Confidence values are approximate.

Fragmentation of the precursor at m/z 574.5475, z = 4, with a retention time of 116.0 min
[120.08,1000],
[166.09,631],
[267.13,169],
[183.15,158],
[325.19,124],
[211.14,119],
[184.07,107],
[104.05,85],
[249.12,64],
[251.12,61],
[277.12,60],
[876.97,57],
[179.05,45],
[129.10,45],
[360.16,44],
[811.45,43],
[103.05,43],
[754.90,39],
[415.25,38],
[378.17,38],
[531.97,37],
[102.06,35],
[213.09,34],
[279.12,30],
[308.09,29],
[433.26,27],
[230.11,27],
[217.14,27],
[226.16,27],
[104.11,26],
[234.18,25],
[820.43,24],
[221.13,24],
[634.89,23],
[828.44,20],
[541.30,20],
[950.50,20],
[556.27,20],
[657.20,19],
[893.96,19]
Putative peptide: PLNPKANREKMTQIMFETF (prob. 0.90)
Modified residues: none | Mass error: +2.5 ppm | Matched intensity: 81% | Bonds covered: 8 of 18 | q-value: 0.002 | Neutral mass: 2294.161 Da
Interpreted peaks:
y1: 166.09
y2: 267.13
b2: 211.14
b3: 325.19
b13 2+: 754.90
b14 2+: 811.45
b14 3+: 541.30
b15 2+: 876.97
b16 2+: 950.50
y2-H2O: 249.12
y3-H2O: 378.17
a2: 183.15
internal PK: 226.16
internal TQ: 230.11
internal MF-CO: 251.12
internal FE: 277.12
internal MF: 279.12
imm(E): 102.06
imm(M): 104.05
imm(F): 120.08

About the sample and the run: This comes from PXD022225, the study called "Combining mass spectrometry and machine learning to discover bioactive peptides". The sample was taken from Mus musculus. The sample: material: liver; strain: C57BL/KS; genotype: Lepr db/+; health: lean control; time: age 15 weeks. The peptides went into the measurement without being digested by a protease. Fragmented by HCD.